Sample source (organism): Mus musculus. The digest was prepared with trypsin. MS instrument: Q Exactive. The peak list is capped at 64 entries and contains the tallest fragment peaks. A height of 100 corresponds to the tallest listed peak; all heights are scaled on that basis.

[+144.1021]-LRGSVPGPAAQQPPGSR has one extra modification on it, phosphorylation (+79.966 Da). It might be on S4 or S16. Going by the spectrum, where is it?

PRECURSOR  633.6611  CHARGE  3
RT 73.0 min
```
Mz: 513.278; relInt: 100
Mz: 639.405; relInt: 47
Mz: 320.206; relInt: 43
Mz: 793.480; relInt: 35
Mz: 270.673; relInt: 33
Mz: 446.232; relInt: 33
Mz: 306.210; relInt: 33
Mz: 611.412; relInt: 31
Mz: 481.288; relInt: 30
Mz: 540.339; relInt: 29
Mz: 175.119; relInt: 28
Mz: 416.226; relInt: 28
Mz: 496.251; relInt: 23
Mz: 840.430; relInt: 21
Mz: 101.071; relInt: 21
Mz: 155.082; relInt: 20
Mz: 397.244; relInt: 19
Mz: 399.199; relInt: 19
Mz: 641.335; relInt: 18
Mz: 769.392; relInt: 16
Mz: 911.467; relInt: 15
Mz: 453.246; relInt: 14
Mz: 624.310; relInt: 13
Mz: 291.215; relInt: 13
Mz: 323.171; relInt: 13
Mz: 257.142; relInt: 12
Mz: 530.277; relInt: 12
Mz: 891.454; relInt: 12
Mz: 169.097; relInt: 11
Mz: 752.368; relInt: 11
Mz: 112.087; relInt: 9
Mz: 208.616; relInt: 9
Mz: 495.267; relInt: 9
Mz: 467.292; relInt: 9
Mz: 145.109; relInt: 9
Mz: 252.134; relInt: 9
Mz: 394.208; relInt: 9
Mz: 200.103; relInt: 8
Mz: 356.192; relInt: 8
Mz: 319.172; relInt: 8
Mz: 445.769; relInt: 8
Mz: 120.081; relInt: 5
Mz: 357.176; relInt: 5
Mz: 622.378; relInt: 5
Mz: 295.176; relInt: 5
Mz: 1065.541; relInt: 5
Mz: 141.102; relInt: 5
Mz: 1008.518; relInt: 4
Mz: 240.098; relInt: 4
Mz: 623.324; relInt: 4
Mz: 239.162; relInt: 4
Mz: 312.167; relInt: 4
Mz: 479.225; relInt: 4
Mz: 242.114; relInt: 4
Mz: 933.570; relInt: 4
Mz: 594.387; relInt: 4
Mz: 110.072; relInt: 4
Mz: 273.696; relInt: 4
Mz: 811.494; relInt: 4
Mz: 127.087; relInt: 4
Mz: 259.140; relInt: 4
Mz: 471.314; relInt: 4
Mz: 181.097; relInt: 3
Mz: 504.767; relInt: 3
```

On the basis of y4 at 416.226, b7 2+ at 446.232 and y5 at 513.278, the site that fits is S4, not S16. The answer is S4, corresponding to [+144.1021]-LRGS[+79.9663]VPGPAAQQPPGSR.

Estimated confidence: almost certain, 99%
Fragment matches: y5 (513.278), b5-H3PO4 (639.405), b5-H3PO4 2+ (320.206), b7-H3PO4 (793.480), b4-H3PO4 2+ (270.673), b7 2+ (446.232), b9-H3PO4 2+ (481.288), b4-H3PO4 (540.339), y1 (175.119), y4 (416.226), y5-NH3 (496.251), y8 (840.430), imm. Q (101.071), PG internal (155.082), b7-H3PO4 2+ (397.244), y4-NH3 (399.199), y6 (641.335), y7 (769.392), y9 (911.467), y6-NH3 (624.310), QPP internal (323.171), y5 2+ (257.142), b9 2+ (530.277), b7 (891.454), PA internal (169.097), y7-NH3 (752.368), imm. R-NH3 (112.087), y4 2+ (208.616), y5-H2O (495.267), tag ion (145.109), PGP internal (252.134), PGPAA internal (394.208), y4-NH3 2+ (200.103), y3 (319.172), b8-H3PO4 2+ (445.769), y11 (1065.541), PA-CO internal (141.102), y10 (1008.518), y6-H2O (623.324), y6-H2O 2+ (312.167), PGS internal (242.114), PG-CO internal (127.087), b3 (471.314), y10 2+ (504.767)